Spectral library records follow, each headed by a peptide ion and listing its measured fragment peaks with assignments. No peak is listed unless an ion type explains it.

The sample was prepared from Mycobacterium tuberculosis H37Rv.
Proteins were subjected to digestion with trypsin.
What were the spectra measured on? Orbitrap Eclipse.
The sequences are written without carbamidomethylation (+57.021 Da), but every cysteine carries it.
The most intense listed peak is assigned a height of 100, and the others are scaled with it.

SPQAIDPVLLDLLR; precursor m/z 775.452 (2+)
157.097|10 [a2], 185.092|7 [b2], 200.103|5 [QA internal], 226.119|12 [PQ internal], 295.140|9 [b3-H2O], 313.150|12 [b3],
326.170|6 [IDP internal], 384.189|43 [b4], 401.286|7 [y3], 469.277|9 [a5], 497.272|9 [b5], 525.268|6 [PQAID internal],
612.300|12 [b6], 742.484|10 [y6], 938.605|100 [y8], 1053.634|61 [y9], 1166.716|40 [y10], 1237.746|29 [y11],
1365.821|6 [y12]
Estimated probability: 0.99

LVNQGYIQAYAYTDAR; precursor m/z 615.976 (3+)
136.076|100 [Imm-Y], 175.119|50 [y1], 185.165|23 [a2], 246.156|62 [y2], 462.233|21 [y4], 625.296|68 [y5],
658.319|20 [b6-NH3], 675.353|19 [b6], 696.333|79 [y6], 859.396|45 [y7], 930.428|35 [y8]
Estimated probability: 0.99